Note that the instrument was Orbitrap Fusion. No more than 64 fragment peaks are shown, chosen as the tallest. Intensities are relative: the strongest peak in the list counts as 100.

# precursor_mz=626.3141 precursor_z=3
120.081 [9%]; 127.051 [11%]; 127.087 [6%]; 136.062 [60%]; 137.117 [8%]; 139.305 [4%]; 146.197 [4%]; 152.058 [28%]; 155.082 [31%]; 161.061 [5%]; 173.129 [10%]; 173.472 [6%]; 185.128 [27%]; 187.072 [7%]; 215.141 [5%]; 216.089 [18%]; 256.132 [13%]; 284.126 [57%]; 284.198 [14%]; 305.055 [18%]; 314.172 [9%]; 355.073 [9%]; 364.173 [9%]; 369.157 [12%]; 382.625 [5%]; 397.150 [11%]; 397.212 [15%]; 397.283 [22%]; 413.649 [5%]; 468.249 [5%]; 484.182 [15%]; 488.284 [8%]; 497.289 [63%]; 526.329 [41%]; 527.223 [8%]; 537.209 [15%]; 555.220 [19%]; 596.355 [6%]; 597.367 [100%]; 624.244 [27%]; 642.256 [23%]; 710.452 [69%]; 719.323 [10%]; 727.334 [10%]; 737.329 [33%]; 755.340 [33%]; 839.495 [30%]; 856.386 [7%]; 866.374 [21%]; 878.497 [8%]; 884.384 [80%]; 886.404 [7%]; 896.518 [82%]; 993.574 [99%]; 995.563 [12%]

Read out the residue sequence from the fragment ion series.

The neutral mass calculated from the precursor m/z 626.3141 and charge 3+ is 1875.920 Da.

y ions: C-terminus first, starting mass water plus a proton (19.018):
y1 185.128: +166.110 = R(+10.01)
y2 284.198: +99.070 = V
y3 397.283: +113.085 = L/I
y4 526.329: +129.046 = E
y5 597.367: +71.038 = A
y6 710.452: +113.085 = L/I
y7 839.495: +129.043 = E
y8 896.518: +57.023 = G
y9 993.574: +97.056 = P
Remaining mass between the last y ion and MH+: 883.35 = a gap that this step does not resolve

The b series is read from the N-terminus and starts from a proton (1.007):
b ion 397.150: +396.143 = a gap that this step does not resolve
b ion 484.182: +87.032 = S
b ion 555.220: +71.038 = A
b ion 642.256: +87.036 = S
b ion 755.340: +113.084 = L/I
b ion 884.384: +129.044 = E

Together the steps give [396.143]SASLEPGELAELVR(+10.01), with each open stretch written as its mass. Each L may be isoleucine.

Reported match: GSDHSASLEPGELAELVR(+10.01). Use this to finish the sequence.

GSDH weighs 396.139, for the gap of 396.143.
Calculated mass 1875.920 Da; observed 1875.920 Da.

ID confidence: 99%
Identified fragments:
127.051: b2-H2O
127.087: internal PG-CO
155.082: internal PG
185.128: y1
187.072: internal GE
284.126: internal EPG
284.198: y2
314.172: internal ELA
369.157: a4
397.150: b4
397.212: internal LEPG
397.283: y3
468.249: internal PGELA
484.182: b5
488.284: y9-H2O++
497.289: y9++
526.329: y4
527.223: a6
537.209: b6-H2O
555.220: b6
597.367: y5
624.244: b7-H2O
642.256: b7
710.452: y6
737.329: b8-H2O
755.340: b8
839.495: y7
856.386: a9
866.374: b9-H2O
878.497: y8-H2O
884.384: b9
896.518: y8
993.574: y9